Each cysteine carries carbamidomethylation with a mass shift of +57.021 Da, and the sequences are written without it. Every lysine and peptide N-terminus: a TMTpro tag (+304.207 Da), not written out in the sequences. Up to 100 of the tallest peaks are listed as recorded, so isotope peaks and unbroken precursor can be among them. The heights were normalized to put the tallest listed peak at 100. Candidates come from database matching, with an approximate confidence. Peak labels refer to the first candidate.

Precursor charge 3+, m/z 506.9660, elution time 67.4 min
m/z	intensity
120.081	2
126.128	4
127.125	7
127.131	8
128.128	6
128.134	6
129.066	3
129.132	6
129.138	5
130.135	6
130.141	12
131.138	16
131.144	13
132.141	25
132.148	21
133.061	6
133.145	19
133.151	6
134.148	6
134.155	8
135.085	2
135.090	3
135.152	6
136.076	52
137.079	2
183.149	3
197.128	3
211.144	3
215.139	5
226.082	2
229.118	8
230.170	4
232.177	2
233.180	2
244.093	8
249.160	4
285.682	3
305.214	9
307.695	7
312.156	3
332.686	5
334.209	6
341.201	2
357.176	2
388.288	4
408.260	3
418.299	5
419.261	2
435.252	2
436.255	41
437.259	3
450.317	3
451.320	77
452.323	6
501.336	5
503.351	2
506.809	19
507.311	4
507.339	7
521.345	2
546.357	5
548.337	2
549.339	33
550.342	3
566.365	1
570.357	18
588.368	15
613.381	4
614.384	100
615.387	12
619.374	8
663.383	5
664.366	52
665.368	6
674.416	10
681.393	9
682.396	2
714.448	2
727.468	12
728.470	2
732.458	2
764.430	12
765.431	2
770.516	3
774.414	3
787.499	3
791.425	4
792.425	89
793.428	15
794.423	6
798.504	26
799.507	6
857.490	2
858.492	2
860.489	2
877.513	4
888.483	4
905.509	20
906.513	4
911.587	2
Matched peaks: y1 +K 451.32, y2 +Y 614.38, y2²⁺ 307.70, y3 +L 727.47, b1 +M 436.26, b2 +L 549.34, b3 +D 664.37, b4 +Q 792.43, b5 +L 905.51, b4-H2O 774.41, b5-NH3 888.48, a1 408.26, a2 521.35, a4 764.43, a5 877.51, internal-LD 229.12, internal-DQ 244.09, internal-LDQ 357.18, Y immonium 136.08, cleaved tag 305.21, reporter ion 126.13, reporter ion 127.13, reporter ion 127.13, reporter ion 128.13, reporter ion 128.13, reporter ion 129.13, reporter ion 129.14, reporter ion 130.14, reporter ion 130.14, reporter ion 131.14, reporter ion 131.14, reporter ion 132.14, reporter ion 132.15, reporter ion 133.15, reporter ion 133.15, reporter ion 134.15, reporter ion 134.16, reporter ion 135.15, Y immonium M+1 137.08, b1 M+1 437.26, y1 M+1 452.32, b2 M+1 550.34, y2 M+1 615.39, b3 M+1 665.37, y3 M+1 728.47, a4 M+1 765.43, b4 M+1 793.43, b5 M+1 906.51
Putative IDs:
1. MLDQLYK 95%
Modified residues: only the fixed ones
Monoisotopic mass: 1517.8773 Da
Error: -0.7 ppm
Protein match: Plexin-B1 (Plxnb1, Q8CJH3)
Protein positions: 1768-1774
Organism: Mus musculus
Order not shown by the fragments: none

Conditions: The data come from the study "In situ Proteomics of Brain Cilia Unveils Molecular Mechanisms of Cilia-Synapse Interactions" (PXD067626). The sample originates from Mus musculus. Experimental condition: extract: streptavidin-enriched biotinylated proteins; fraction: fraction 8. Protease used: trypsin. Spectra were acquired by HCD fragmentation.